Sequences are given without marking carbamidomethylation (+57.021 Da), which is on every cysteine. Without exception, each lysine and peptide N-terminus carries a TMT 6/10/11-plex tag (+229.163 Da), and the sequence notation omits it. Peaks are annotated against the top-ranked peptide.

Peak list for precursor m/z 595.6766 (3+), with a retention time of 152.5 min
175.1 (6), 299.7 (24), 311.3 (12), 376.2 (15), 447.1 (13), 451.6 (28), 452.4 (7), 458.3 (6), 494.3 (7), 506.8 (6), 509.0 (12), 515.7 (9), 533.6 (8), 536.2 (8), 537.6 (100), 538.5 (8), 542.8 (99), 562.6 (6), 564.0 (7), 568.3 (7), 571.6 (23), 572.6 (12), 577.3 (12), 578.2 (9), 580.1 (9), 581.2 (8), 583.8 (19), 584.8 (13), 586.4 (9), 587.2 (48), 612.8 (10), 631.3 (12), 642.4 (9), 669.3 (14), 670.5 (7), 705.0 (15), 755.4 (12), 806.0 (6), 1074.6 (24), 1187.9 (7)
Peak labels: y1 +R (175.1), y5 2+ (299.7), y9 2+ (515.7), b4 (642.4), b5 +I (755.4), b8 +M(ox)DG (1074.6), b8 2+ (537.6), b9 +L (1187.9), b13 2+ (806.0), y9-H2O 2+ (506.8)
Call: ALLDIM(ox)DGLPVNIR
Confidence: 0.45
Other candidates: AILDIM(ox)DGLPVNIR (0.45)
I/L variants: identical fragment masses.
Measured neutral mass: 1784.008 Da

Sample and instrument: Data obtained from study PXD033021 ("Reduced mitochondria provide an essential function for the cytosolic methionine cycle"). Species sampled: Paratrimastix pyriformis. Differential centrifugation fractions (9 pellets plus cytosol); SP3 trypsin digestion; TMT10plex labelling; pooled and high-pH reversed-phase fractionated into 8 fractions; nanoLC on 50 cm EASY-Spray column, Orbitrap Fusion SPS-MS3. Experimental condition: material: cells; tmt channels: differential centrifugation subcellular fractions (LOPIT). Digestion enzyme: trypsin. Measured on Orbitrap Fusion (CID). Fragment tolerance: 0.5 m/z.